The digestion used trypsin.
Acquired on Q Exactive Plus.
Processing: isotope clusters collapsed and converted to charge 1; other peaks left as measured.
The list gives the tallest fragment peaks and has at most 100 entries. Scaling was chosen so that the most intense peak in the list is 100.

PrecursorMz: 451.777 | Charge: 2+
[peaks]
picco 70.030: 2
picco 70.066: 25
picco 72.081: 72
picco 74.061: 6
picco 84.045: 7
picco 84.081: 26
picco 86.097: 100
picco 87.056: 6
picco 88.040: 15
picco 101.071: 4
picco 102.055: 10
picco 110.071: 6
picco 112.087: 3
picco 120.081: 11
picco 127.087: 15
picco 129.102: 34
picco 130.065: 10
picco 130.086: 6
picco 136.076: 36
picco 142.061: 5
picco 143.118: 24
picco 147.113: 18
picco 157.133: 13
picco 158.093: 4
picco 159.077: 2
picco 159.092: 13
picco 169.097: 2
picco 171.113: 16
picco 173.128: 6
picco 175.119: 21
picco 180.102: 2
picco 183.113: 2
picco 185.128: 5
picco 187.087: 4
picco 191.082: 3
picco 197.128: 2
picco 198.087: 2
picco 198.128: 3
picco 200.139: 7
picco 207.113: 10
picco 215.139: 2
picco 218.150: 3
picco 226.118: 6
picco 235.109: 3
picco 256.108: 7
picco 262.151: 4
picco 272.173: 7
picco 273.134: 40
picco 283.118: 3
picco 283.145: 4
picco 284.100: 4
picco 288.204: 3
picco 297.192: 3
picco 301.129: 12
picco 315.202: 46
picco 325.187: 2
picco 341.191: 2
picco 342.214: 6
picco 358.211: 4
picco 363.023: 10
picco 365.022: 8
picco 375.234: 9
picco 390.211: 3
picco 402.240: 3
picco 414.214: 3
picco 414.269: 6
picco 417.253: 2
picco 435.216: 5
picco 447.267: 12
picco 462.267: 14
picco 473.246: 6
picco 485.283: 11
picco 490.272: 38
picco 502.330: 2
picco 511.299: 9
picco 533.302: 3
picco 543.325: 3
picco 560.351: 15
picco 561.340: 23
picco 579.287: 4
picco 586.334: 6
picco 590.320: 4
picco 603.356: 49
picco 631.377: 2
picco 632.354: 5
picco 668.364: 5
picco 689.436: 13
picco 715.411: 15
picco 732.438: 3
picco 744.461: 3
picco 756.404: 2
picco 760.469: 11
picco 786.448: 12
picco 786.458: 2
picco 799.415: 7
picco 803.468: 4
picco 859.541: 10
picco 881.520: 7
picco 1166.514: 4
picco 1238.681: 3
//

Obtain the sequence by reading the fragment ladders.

The precursor sits at m/z 451.777 with charge 2+, so the neutral mass is 901.539 Da.

y series, read from the C-terminus, starting from water plus a proton (19.018):
y1 147.113: +128.095 = K
y2 218.150: +71.037 = A
y3 315.202: +97.052 = P
y4 414.269: +99.067 = V
y5 561.340: +147.071 = F
y6 732.438: +171.098 = K(+43.01)
y7 803.468: +71.030 = A
Taking the last y ion from MH+ leaves 99.08 = V

b series (read from the N-terminus; start 1.007, a proton):
b2 171.113: +170.106 = a gap that may be A + V, or G + L/I (this step gives no order)
b3 342.214: +171.101 = K(+43.01)

The match is VAK(carb)FVPAK (calculated mass 901.539 Da).

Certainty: probable
Ion assignments:
70.066 → imm P
72.081 → imm V
84.081 → imm K-NH3
120.081 → imm F
129.102 → y1-H2O
130.086 → y1-NH3
143.118 → a2
147.113 → y1
171.113 → b2
200.139 → y2-H2O
218.150 → y2
297.192 → y3-H2O
315.202 → y3
325.187 → b3-NH3
342.214 → b3
358.211 → y6-NH3^2
390.211 → internal-AK(carb)F
402.240 → y7^2
414.269 → y4
561.340 → y5
715.411 → y6-NH3
732.438 → y6
786.448 → y7-NH3
803.468 → y7